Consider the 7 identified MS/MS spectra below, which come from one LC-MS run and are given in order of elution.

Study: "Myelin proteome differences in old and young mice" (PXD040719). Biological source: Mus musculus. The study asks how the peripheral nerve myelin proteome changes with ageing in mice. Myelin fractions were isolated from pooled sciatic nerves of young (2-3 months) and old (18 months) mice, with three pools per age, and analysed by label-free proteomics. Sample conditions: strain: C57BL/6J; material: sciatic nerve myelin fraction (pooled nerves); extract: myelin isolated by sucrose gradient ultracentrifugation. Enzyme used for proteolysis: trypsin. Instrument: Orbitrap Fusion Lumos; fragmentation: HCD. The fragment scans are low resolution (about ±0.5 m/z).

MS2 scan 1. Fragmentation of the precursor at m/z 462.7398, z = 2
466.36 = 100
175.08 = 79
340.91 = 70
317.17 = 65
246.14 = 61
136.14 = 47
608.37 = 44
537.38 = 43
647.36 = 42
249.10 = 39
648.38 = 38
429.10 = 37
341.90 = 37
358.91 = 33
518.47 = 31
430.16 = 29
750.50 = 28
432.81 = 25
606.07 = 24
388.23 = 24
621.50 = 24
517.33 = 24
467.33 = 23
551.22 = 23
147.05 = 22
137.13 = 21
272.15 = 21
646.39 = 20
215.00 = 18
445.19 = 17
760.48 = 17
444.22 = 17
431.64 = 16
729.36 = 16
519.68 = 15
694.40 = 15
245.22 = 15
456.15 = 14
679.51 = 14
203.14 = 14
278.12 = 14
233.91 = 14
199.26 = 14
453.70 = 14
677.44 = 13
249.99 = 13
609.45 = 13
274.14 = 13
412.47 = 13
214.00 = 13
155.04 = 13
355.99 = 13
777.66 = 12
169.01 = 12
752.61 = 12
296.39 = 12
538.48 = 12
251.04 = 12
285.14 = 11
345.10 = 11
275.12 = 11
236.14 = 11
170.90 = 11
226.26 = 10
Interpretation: (carb)-MAAAAPPPR (prob. 90%)
What each peak is:
466.36 = 100 = y4
175.08 = 79 = b1 or y1
340.91 = 70 = ?
317.17 = 65 = b3
246.14 = 61 = b2
136.14 = 47 = ?
608.37 = 44 = y6
537.38 = 43 = y5
647.36 = 42 = ?
249.10 = 39 = ?
648.38 = 38 = ?
429.10 = 37 = ?
341.90 = 37 = ?
358.91 = 33 = ?
518.47 = 31 = ?
430.16 = 29 = ?
750.50 = 28 = y8
432.81 = 25 = ?
606.07 = 24 = ?
388.23 = 24 = b4
621.50 = 24 = ?
517.33 = 24 = ?
467.33 = 23 = y4 13C
551.22 = 23 = ?
147.05 = 22 = a1
137.13 = 21 = ?
272.15 = 21 = y2
646.39 = 20 = ?
215.00 = 18 = ?
445.19 = 17 = ?
760.48 = 17 = ?
444.22 = 17 = ?
431.64 = 16 = ?
729.36 = 16 = ?
519.68 = 15 = ?
694.40 = 15 = ?
245.22 = 15 = ?
456.15 = 14 = ?
679.51 = 14 = y7
203.14 = 14 = ?
278.12 = 14 = ?
233.91 = 14 = y4++
199.26 = 14 = ?
453.70 = 14 = prec-H2O++
677.44 = 13 = ?
249.99 = 13 = ?
609.45 = 13 = y6 13C
274.14 = 13 = ?
412.47 = 13 = ?
214.00 = 13 = ?
155.04 = 13 = ?
355.99 = 13 = ?
777.66 = 12 = ?
169.01 = 12 = ?
752.61 = 12 = ?
296.39 = 12 = ?
538.48 = 12 = y5 13C
251.04 = 12 = ?
285.14 = 11 = ?
345.10 = 11 = ?
275.12 = 11 = ?
236.14 = 11 = ?
170.90 = 11 = ?
226.26 = 10 = ?

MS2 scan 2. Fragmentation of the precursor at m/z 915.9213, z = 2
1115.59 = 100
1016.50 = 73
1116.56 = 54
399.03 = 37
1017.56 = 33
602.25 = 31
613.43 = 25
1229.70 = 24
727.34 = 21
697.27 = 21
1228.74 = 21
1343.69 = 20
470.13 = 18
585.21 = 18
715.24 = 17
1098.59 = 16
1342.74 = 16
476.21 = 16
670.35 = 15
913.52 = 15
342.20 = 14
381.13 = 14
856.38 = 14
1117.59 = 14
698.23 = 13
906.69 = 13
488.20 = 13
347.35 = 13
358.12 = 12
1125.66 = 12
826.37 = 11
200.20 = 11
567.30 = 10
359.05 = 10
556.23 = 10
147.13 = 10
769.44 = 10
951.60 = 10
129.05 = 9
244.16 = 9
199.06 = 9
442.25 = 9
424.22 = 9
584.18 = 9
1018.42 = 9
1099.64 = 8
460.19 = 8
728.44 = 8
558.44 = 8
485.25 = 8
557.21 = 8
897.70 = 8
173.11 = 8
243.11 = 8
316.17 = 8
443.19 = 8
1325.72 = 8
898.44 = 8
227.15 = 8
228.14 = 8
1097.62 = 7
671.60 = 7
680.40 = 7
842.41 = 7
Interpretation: EDDGANIVCSVNHESLK picked at isotope +1 (prob. 99%)
What each peak is:
1115.59 = 100 = y10
1016.50 = 73 = y9
1116.56 = 54 = y10 13C
399.03 = 37 = b4-H2O
1017.56 = 33 = y9 13C
602.25 = 31 = b6
613.43 = 25 = y5
1229.70 = 24 = ?
727.34 = 21 = y6
697.27 = 21 = b7-H2O
1228.74 = 21 = y11
1343.69 = 20 = ?
470.13 = 18 = b5-H2O
585.21 = 18 = b6-NH3
715.24 = 17 = b7
1098.59 = 16 = y10-NH3
1342.74 = 16 = y12
476.21 = 16 = y4
670.35 = 15 = ?
913.52 = 15 = y8
342.20 = 14 = b3-H2O
381.13 = 14 = ?
856.38 = 14 = ?
1117.59 = 14 = ?
698.23 = 13 = ?
906.69 = 13 = prec-H2O++
488.20 = 13 = b5
347.35 = 13 = y3
358.12 = 12 = ?
1125.66 = 12 = ?
826.37 = 11 = y7
200.20 = 11 = ?
567.30 = 10 = ?
359.05 = 10 = ?
556.23 = 10 = ?
147.13 = 10 = y1
769.44 = 10 = ?
951.60 = 10 = ?
129.05 = 9 = y1-H2O
244.16 = 9 = ?
199.06 = 9 = ?
442.25 = 9 = ?
424.22 = 9 = ?
584.18 = 9 = b6-H2O
1018.42 = 9 = ?
1099.64 = 8 = y10-NH3 13C
460.19 = 8 = a5
728.44 = 8 = y6 13C
558.44 = 8 = y10++
485.25 = 8 = ?
557.21 = 8 = ?
897.70 = 8 = ?
173.11 = 8 = ?
243.11 = 8 = y2-NH3
316.17 = 8 = ?
443.19 = 8 = ?
1325.72 = 8 = y12-NH3
898.44 = 8 = ?
227.15 = 8 = b2-H2O
228.14 = 8 = ?
1097.62 = 7 = y10-H2O
671.60 = 7 = ?
680.40 = 7 = ?
842.41 = 7 = ?

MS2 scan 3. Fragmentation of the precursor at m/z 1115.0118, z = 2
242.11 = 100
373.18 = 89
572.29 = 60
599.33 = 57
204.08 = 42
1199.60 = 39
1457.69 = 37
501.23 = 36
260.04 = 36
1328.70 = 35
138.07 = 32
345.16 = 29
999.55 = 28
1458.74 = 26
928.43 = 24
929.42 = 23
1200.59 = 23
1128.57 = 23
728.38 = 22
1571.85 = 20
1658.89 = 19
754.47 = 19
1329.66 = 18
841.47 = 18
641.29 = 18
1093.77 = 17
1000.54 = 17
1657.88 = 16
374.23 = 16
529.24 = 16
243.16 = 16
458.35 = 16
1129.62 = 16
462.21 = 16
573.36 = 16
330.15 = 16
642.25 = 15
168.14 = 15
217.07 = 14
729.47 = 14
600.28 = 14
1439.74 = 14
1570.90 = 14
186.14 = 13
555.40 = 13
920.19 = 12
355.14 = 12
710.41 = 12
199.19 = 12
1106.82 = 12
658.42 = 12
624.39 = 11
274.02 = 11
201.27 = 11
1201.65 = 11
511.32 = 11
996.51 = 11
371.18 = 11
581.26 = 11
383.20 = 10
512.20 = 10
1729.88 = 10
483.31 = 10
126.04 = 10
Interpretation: (carb)-SELQASLEEAEASLEHEEGK (prob. 85%)
What each peak is:
242.11 = 100 = b2-H2O
373.18 = 89 = b3
572.29 = 60 = b5
599.33 = 57 = y5
204.08 = 42 = y2
1199.60 = 39 = y11
1457.69 = 37 = y13
501.23 = 36 = b4
260.04 = 36 = b2
1328.70 = 35 = y12
138.07 = 32 = ?
345.16 = 29 = a3
999.55 = 28 = y9
1458.74 = 26 = y13 13C
928.43 = 24 = y8
929.42 = 23 = ?
1200.59 = 23 = y11 13C
1128.57 = 23 = y10
728.38 = 22 = y6
1571.85 = 20 = ?
1658.89 = 19 = y15 13C
754.47 = 19 = b7-H2O
1329.66 = 18 = y12 13C
841.47 = 18 = y7
641.29 = 18 = b6-H2O
1093.77 = 17 = ?
1000.54 = 17 = y9 13C
1657.88 = 16 = y15
374.23 = 16 = b3 13C
529.24 = 16 = ?
243.16 = 16 = ?
458.35 = 16 = ?
1129.62 = 16 = y10 13C
462.21 = 16 = y4
573.36 = 16 = b5 13C
330.15 = 16 = ?
642.25 = 15 = ?
168.14 = 15 = ?
217.07 = 14 = ?
729.47 = 14 = ?
600.28 = 14 = y5 13C
1439.74 = 14 = y13-H2O
1570.90 = 14 = y14
186.14 = 13 = y2-H2O
555.40 = 13 = b5-NH3
920.19 = 12 = ?
355.14 = 12 = b3-H2O
710.41 = 12 = y6-H2O
199.19 = 12 = ?
1106.82 = 12 = ?
658.42 = 12 = ?
624.39 = 11 = ?
274.02 = 11 = ?
201.27 = 11 = ?
1201.65 = 11 = ?
511.32 = 11 = ?
996.51 = 11 = ?
371.18 = 11 = ?
581.26 = 11 = y5-H2O
383.20 = 10 = ?
512.20 = 10 = ?
1729.88 = 10 = ?
483.31 = 10 = b4-H2O
126.04 = 10 = ?

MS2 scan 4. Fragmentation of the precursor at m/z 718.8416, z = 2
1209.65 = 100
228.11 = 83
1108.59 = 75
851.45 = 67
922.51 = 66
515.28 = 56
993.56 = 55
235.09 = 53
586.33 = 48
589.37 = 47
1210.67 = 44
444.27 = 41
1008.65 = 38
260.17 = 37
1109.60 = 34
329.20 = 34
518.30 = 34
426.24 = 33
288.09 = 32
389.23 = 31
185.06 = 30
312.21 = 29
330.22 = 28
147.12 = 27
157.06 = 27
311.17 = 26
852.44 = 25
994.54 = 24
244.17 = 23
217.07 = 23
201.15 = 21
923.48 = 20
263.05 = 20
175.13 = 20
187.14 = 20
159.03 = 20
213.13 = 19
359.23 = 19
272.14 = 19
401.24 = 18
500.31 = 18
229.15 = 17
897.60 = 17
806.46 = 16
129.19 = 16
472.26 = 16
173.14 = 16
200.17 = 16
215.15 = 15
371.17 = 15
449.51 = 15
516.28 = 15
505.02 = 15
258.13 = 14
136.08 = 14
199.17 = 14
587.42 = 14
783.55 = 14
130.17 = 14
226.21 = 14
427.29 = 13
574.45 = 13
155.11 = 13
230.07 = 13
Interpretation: (carb)-AITDAAMMAEELK (prob. 90%)
What each peak is:
1209.65 = 100 = y11
228.11 = 83 = b2
1108.59 = 75 = y10
851.45 = 67 = y7
922.51 = 66 = y8
515.28 = 56 = b5
993.56 = 55 = y9
235.09 = 53 = ?
586.33 = 48 = b6
589.37 = 47 = y5
1210.67 = 44 = y11 13C
444.27 = 41 = b4
1008.65 = 38 = ?
260.17 = 37 = y2
1109.60 = 34 = y10 13C
329.20 = 34 = b3
518.30 = 34 = y4
426.24 = 33 = b4-H2O or y7++
288.09 = 32 = ?
389.23 = 31 = y3
185.06 = 30 = ?
312.21 = 29 = ?
330.22 = 28 = ?
147.12 = 27 = y1
157.06 = 27 = ?
311.17 = 26 = b3-H2O
852.44 = 25 = y7 13C
994.54 = 24 = y9 13C
244.17 = 23 = ?
217.07 = 23 = ?
201.15 = 21 = ?
923.48 = 20 = y8 13C
263.05 = 20 = ?
175.13 = 20 = ?
187.14 = 20 = ?
159.03 = 20 = ?
213.13 = 19 = ?
359.23 = 19 = ?
272.14 = 19 = ?
401.24 = 18 = ?
500.31 = 18 = y4-H2O
229.15 = 17 = ?
897.60 = 17 = ?
806.46 = 16 = ?
129.19 = 16 = y1-H2O
472.26 = 16 = ?
173.14 = 16 = ?
200.17 = 16 = a2
215.15 = 15 = ?
371.17 = 15 = y3-H2O
449.51 = 15 = ?
516.28 = 15 = b5 13C
505.02 = 15 = ?
258.13 = 14 = ?
136.08 = 14 = ?
199.17 = 14 = ?
587.42 = 14 = b6 13C
783.55 = 14 = ?
130.17 = 14 = ?
226.21 = 14 = ?
427.29 = 13 = ?
574.45 = 13 = ?
155.11 = 13 = ?
230.07 = 13 = ?

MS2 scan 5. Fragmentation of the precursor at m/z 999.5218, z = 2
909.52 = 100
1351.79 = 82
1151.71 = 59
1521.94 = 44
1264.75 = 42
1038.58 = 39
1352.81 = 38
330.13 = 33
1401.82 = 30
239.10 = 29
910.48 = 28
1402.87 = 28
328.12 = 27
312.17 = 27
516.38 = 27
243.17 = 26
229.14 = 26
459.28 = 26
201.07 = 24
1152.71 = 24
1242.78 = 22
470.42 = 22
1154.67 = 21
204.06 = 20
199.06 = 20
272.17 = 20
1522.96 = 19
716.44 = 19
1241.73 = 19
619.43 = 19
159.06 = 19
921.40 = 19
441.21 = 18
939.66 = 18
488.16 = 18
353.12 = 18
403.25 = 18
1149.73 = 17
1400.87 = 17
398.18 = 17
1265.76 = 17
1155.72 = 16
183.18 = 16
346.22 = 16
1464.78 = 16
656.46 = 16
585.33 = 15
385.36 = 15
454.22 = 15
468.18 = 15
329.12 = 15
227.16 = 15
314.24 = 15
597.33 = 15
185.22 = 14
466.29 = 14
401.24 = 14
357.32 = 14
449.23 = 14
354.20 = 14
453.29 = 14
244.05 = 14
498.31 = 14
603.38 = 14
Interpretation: MPTFGLSLLEPRPSGPEAV (prob. 99%)
What each peak is:
909.52 = 100 = y9
1351.79 = 82 = y13
1151.71 = 59 = y11
1521.94 = 44 = y15
1264.75 = 42 = y12
1038.58 = 39 = y10
1352.81 = 38 = y13 13C
330.13 = 33 = b3
1401.82 = 30 = ?
239.10 = 29 = ?
910.48 = 28 = y9 13C
1402.87 = 28 = ?
328.12 = 27 = ?
312.17 = 27 = b3-H2O
516.38 = 27 = b5-H2O
243.17 = 26 = ?
229.14 = 26 = b2
459.28 = 26 = b4-H2O
201.07 = 24 = a2
1152.71 = 24 = y11 13C
1242.78 = 22 = ?
470.42 = 22 = ?
1154.67 = 21 = ?
204.06 = 20 = ?
199.06 = 20 = ?
272.17 = 20 = ?
1522.96 = 19 = y15 13C
716.44 = 19 = b7-H2O
1241.73 = 19 = ?
619.43 = 19 = a6
159.06 = 19 = ?
921.40 = 19 = ?
441.21 = 18 = ?
939.66 = 18 = ?
488.16 = 18 = ?
353.12 = 18 = ?
403.25 = 18 = ?
1149.73 = 17 = ?
1400.87 = 17 = ?
398.18 = 17 = ?
1265.76 = 17 = y12 13C
1155.72 = 16 = ?
183.18 = 16 = ?
346.22 = 16 = ?
1464.78 = 16 = y14
656.46 = 16 = y7
585.33 = 15 = ?
385.36 = 15 = ?
454.22 = 15 = ?
468.18 = 15 = ?
329.12 = 15 = ?
227.16 = 15 = ?
314.24 = 15 = ?
597.33 = 15 = ?
185.22 = 14 = ?
466.29 = 14 = ?
401.24 = 14 = ?
357.32 = 14 = ?
449.23 = 14 = a4
354.20 = 14 = ?
453.29 = 14 = ?
244.05 = 14 = ?
498.31 = 14 = ?
603.38 = 14 = ?

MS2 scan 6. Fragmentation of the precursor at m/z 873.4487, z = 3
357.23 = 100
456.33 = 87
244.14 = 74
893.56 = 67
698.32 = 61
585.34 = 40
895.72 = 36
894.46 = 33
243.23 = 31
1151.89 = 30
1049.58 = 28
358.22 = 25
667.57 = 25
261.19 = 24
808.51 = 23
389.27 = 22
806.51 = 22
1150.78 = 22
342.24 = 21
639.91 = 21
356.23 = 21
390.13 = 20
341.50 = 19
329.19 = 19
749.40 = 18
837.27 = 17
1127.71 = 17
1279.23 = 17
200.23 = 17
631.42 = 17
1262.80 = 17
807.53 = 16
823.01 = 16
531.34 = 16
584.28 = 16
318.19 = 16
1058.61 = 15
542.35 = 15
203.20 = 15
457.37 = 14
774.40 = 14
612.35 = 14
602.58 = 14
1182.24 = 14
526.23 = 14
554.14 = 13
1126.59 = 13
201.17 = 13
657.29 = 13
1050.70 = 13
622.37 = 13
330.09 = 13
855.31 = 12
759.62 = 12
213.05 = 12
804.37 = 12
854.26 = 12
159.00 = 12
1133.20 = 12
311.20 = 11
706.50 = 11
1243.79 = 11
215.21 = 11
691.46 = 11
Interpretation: (carb)-AELVEIIVETEAQTGVSGFNVAGGGK (prob. 90%)
What each peak is:
357.23 = 100 = b3
456.33 = 87 = b4
244.14 = 74 = b2
893.56 = 67 = y10
698.32 = 61 = b6
585.34 = 40 = b5
895.72 = 36 = y19-H2O++
894.46 = 33 = y10 13C
243.23 = 31 = y3-H2O
1151.89 = 30 = ?
1049.58 = 28 = y12
358.22 = 25 = b3 13C
667.57 = 25 = ?
261.19 = 24 = y3
808.51 = 23 = ?
389.27 = 22 = y5
806.51 = 22 = y9
1150.78 = 22 = y13
342.24 = 21 = ?
639.91 = 21 = y14++
356.23 = 21 = ?
390.13 = 20 = ?
341.50 = 19 = ?
329.19 = 19 = a3
749.40 = 18 = y8
837.27 = 17 = ?
1127.71 = 17 = ?
1279.23 = 17 = ?
200.23 = 17 = ?
631.42 = 17 = ?
1262.80 = 17 = ?
807.53 = 16 = ?
823.01 = 16 = ?
531.34 = 16 = ?
584.28 = 16 = ?
318.19 = 16 = y4
1058.61 = 15 = ?
542.35 = 15 = ?
203.20 = 15 = ?
457.37 = 14 = b4 13C
774.40 = 14 = ?
612.35 = 14 = ?
602.58 = 14 = ?
1182.24 = 14 = ?
526.23 = 14 = ?
554.14 = 13 = ?
1126.59 = 13 = ?
201.17 = 13 = ?
657.29 = 13 = ?
1050.70 = 13 = y12 13C
622.37 = 13 = ?
330.09 = 13 = ?
855.31 = 12 = y18++
759.62 = 12 = ?
213.05 = 12 = ?
804.37 = 12 = ?
854.26 = 12 = ?
159.00 = 12 = ?
1133.20 = 12 = ?
311.20 = 11 = ?
706.50 = 11 = ?
1243.79 = 11 = ?
215.21 = 11 = ?
691.46 = 11 = ?

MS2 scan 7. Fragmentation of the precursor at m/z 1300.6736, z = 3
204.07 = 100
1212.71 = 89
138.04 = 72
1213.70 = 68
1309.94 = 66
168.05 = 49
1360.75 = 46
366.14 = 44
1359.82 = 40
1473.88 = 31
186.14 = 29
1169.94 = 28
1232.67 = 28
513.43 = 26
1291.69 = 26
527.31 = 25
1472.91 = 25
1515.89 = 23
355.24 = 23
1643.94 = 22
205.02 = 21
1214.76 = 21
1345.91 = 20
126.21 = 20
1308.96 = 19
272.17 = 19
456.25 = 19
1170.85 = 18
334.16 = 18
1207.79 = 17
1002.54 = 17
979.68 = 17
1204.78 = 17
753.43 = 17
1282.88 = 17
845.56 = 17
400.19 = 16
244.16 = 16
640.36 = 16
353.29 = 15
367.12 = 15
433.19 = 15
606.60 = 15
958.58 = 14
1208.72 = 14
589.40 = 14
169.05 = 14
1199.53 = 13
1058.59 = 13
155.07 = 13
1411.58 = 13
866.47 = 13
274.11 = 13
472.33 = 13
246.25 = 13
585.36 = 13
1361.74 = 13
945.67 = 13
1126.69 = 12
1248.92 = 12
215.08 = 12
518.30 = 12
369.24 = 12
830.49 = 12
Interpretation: FADVLGLEEETLGSVPSPACALLLLFPLTAQHENFR picked at isotope +2 (prob. 90%)
What each peak is:
204.07 = 100 = ?
1212.71 = 89 = y10
138.04 = 72 = ?
1213.70 = 68 = ?
1309.94 = 66 = ?
168.05 = 49 = ?
1360.75 = 46 = ?
366.14 = 44 = ?
1359.82 = 40 = y11
1473.88 = 31 = ?
186.14 = 29 = ?
1169.94 = 28 = y21++
1232.67 = 28 = ?
513.43 = 26 = ?
1291.69 = 26 = ?
527.31 = 25 = ?
1472.91 = 25 = y12
1515.89 = 23 = ?
355.24 = 23 = ?
1643.94 = 22 = ?
205.02 = 21 = ?
1214.76 = 21 = ?
1345.91 = 20 = ?
126.21 = 20 = ?
1308.96 = 19 = ?
272.17 = 19 = ?
456.25 = 19 = ?
1170.85 = 18 = ?
334.16 = 18 = b3
1207.79 = 17 = ?
1002.54 = 17 = y8
979.68 = 17 = ?
1204.78 = 17 = b11
753.43 = 17 = ?
1282.88 = 17 = ?
845.56 = 17 = b8
400.19 = 16 = ?
244.16 = 16 = ?
640.36 = 16 = ?
353.29 = 15 = ?
367.12 = 15 = ?
433.19 = 15 = b4
606.60 = 15 = ?
958.58 = 14 = ?
1208.72 = 14 = ?
589.40 = 14 = ?
169.05 = 14 = ?
1199.53 = 13 = ?
1058.59 = 13 = ?
155.07 = 13 = ?
1411.58 = 13 = ?
866.47 = 13 = ?
274.11 = 13 = ?
472.33 = 13 = ?
246.25 = 13 = ?
585.36 = 13 = b6-H2O
1361.74 = 13 = ?
945.67 = 13 = ?
1126.69 = 12 = ?
1248.92 = 12 = ?
215.08 = 12 = ?
518.30 = 12 = ?
369.24 = 12 = ?
830.49 = 12 = y6